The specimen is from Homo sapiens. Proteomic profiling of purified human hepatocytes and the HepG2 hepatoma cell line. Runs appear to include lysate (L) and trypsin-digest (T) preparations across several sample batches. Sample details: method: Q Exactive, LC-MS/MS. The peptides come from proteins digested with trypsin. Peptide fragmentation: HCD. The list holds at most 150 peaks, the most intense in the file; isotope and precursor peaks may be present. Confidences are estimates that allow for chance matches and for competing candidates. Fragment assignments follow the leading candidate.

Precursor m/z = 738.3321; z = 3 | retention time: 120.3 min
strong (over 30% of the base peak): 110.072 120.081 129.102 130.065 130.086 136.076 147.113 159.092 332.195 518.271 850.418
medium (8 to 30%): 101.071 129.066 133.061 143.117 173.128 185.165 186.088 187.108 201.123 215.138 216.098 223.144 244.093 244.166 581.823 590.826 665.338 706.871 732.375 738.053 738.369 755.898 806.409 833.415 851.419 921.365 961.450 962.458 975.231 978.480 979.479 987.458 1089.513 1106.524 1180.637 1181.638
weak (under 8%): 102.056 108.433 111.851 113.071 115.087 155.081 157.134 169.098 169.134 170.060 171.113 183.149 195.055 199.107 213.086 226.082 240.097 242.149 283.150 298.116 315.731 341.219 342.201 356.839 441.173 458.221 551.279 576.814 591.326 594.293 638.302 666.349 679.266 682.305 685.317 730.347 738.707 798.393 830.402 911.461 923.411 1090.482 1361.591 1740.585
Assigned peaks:
* 159.09 = W immonium
* 120.08 = F immonium
* 147.11 = y1
* 850.42 = y7
* 136.08 = Y immonium
* 129.10 = y1-H2O
* 332.20 = y3
* 518.27 = y4
* 130.09 = y1-NH3
* 244.09 = b2
* 101.07 = Q immonium
* 851.42 = y7 isotope
* 665.34 = y5
* 961.45 = y8-NH3
* 216.10 = a2
* 978.48 = y8
* 1106.52 = y9
* 962.46 = y8-NH3 isotope
* 1089.51 = y9-NH3
* 979.48 = y8 isotope
* 921.37 = b8
* 186.09 = int. QG
* 679.27 = b6
* 226.08 = b2-H2O
* 638.30 = y10-NH3(2+)
* 441.17 = b4-H2O
Candidates, best first:
- N[+0.9840]QSQGYNQWQQGQFWGQK (0.75)
- NQ[+0.9840]SQGYNQWQQGQFWGQK (0.20)
Protein: Heterogeneous nuclear ribonucleoprotein U (HNRNPU, Q00839)
Position in protein: 797-814
Organism: Homo sapiens